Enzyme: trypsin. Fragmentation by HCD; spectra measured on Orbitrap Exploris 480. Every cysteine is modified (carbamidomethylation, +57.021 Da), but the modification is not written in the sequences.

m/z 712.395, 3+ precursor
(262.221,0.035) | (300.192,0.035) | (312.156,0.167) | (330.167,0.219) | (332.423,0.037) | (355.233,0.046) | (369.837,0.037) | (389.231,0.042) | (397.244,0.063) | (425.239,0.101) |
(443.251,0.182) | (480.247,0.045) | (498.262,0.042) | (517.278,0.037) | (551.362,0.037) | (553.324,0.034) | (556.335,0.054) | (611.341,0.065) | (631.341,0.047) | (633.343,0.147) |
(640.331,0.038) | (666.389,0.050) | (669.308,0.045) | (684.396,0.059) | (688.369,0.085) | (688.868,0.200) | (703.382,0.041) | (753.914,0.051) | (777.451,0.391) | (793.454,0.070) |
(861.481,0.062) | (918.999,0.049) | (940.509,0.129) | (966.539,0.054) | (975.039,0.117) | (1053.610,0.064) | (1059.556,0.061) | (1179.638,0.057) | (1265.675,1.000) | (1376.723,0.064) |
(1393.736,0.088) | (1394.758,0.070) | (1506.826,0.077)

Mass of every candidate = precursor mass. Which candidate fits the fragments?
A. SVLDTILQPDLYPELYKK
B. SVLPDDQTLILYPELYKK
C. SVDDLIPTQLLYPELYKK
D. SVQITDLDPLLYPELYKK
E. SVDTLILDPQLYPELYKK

A: SVLDTILQPDLYPELYKK.

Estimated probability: 99%
Annotated peaks: {"b3": 300.19, "LDT-H2O internal": 312.16, "LDT internal": 330.17, "ILQ internal": 355.23, "y6++": 389.23, "LDTI internal": 443.25, "b5-H2O": 498.26, "y4": 551.36, "b6-H2O": 611.34, "y10++": 633.34, "y11-H2O++": 688.37, "y11-NH3++": 688.87, "y12++": 753.91, "y6": 777.45, "y7": 940.51, "y16-NH3++": 966.54, "y16++": 975.04, "y8": 1053.61, "y10": 1265.68, "y11-NH3": 1376.72, "y11": 1393.74, "y12": 1506.83}